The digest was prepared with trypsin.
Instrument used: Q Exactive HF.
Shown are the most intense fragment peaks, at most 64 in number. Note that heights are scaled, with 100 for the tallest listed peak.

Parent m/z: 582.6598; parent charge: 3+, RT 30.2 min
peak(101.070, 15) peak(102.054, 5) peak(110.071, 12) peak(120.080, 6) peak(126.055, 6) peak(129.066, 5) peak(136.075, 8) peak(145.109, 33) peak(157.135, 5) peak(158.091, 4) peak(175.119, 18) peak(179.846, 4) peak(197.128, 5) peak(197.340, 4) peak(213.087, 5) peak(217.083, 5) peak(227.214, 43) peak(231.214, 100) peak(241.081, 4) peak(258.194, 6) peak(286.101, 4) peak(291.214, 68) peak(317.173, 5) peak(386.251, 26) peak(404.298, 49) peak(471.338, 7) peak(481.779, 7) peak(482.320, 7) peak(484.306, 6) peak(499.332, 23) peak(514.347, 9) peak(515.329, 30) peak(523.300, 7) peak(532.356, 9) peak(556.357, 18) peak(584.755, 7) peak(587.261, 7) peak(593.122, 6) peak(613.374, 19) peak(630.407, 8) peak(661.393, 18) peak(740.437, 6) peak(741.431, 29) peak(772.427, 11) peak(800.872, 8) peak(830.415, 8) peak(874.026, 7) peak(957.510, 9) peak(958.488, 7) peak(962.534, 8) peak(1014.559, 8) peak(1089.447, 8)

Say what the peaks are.
- y1, 291.214
- y2, 404.298
- y3, 532.356
- y4, 661.393
- b1, 258.194
- b2, 386.251
- b3, 499.332
- b4, 556.357
- b5, 613.374
- b6, 741.431
- b8, 957.510
- y3-H2O, 514.347
- y3-NH3, 515.329
- y5-NH3, 772.427
- a3, 471.338
- int. TD, 217.083
- imm. Q, 101.070
- imm. E, 102.054
- cleaved tag, 145.109

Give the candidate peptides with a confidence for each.
(itraq4)-IQLGGQTDQEQLK(itraq4) [very strong]